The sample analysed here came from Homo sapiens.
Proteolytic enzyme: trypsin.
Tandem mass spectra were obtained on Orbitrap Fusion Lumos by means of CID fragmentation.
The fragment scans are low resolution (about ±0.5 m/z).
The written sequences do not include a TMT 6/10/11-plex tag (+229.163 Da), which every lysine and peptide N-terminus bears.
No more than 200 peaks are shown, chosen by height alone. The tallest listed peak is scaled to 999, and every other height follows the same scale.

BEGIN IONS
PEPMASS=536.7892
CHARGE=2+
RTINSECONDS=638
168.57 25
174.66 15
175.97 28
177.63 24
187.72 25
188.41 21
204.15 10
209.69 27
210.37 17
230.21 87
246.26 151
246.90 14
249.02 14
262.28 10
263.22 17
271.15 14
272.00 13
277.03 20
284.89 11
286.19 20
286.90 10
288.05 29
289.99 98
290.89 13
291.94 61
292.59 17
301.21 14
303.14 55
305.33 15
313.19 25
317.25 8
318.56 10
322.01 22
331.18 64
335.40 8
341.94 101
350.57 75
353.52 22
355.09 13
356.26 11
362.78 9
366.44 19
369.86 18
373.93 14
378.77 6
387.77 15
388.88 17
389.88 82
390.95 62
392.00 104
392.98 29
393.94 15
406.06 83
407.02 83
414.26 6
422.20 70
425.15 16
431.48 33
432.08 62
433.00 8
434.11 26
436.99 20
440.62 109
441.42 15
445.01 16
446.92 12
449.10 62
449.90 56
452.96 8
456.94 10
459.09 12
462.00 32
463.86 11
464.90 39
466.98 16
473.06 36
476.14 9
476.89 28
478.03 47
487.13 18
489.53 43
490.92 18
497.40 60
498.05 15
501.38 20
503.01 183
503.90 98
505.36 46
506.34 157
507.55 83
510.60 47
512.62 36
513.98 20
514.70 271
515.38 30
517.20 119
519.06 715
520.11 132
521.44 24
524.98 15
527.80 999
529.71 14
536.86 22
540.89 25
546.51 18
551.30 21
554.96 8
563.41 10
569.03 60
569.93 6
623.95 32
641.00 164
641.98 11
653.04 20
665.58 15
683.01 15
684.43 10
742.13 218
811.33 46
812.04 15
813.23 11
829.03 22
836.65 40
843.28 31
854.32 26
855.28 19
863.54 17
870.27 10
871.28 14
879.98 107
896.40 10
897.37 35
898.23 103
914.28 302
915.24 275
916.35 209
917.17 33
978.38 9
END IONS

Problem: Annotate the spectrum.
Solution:
341.94,b(4)^2
389.88,y(3)
406.06,b(5)^2
432.08,b(2)
433.00,b(2) isotope
527.80,parent-18^2
569.03,b(3)
569.93,b(3) isotope
641.00,y(5)
641.98,y(5) isotope
742.13,y(6)
811.33,b(5)
898.23,b(6)

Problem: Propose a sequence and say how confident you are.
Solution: TTHNQSR (high, 95%)

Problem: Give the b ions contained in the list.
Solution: b2, b3, b4, b5 and b6.